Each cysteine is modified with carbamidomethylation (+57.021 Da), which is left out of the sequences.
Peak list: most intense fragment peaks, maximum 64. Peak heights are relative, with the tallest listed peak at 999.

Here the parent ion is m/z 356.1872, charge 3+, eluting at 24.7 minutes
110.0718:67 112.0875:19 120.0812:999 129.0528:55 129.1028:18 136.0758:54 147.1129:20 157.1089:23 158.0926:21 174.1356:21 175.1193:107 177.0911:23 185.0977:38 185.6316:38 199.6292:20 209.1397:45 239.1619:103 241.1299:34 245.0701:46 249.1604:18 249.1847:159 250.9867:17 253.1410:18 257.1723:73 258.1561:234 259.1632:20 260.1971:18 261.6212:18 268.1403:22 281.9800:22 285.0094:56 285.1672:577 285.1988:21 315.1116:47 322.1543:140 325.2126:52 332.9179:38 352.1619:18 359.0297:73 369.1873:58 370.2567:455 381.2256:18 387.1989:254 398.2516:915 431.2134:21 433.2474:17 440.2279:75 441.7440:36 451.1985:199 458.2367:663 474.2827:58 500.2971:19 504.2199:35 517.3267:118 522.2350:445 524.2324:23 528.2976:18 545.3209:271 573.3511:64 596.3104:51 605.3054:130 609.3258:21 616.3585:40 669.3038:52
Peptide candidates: {"RQLFAEM[Oxidation]R": "almost certain, 99%"}
Cleavages seen: 6 of 7; Protein: Dystrobrevin alpha (DTNA, Q9Y4J8); Protein positions: 16-23; Precursor neutral mass: 1065.540 Da
Fragment matches:
112.0875: imm. R-NH3
120.0812: imm. F
157.1089: y1-H2O
158.0926: y1-NH3
175.1193: y1
199.6292: b3++
257.1723: a2
258.1561: y2-CH4SO
261.6212: y4++
268.1403: b2-NH3
285.1672: b2
322.1543: y2
370.2567: a3
381.2256: b3-NH3
387.1989: y3-CH4SO
398.2516: b3
451.1985: y3
458.2367: y4-CH4SO
504.2199: y4-H2O
517.3267: a4
522.2350: y4
528.2976: b4-NH3
545.3209: b4
605.3054: y5-CH4SO
616.3585: b5
669.3038: y5

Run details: Sample from Homo sapiens. The digest was prepared with trypsin. MS/MS fragmentation: HCD.